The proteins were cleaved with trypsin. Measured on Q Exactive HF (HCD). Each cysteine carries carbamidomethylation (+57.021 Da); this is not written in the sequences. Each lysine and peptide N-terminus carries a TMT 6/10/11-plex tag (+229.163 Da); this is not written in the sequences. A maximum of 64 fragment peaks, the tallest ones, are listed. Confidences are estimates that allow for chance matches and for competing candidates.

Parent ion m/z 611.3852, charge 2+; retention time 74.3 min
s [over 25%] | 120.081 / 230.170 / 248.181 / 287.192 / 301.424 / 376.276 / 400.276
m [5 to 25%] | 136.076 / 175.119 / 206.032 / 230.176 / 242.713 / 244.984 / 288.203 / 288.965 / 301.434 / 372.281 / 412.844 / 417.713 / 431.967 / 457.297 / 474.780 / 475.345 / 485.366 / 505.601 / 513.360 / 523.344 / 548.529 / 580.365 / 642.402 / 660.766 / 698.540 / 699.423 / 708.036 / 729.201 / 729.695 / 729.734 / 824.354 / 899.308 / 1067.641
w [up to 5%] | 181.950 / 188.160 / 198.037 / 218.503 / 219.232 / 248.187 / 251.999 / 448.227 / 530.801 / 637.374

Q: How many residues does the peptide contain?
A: 7 residues in total.

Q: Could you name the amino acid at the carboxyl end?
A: K, lysine.

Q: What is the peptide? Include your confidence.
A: {"GLLEGFK": "99%"}

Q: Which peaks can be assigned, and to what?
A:
mz,ion
120.081,imm F
230.170,whole tag
287.192,b_1
372.281,a_2
376.276,y_1
400.276,b_2
485.366,a_3
513.360,b_3
523.344,y_2
580.365,y_3
642.402,b_4
699.423,b_5

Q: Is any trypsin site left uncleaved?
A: Missed sites: 0.

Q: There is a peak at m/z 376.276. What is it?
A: The annotation at m/z 376.276 is y_1, which stands for the last residue (K), charge 1+.

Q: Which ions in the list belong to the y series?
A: y1, y2 and y3.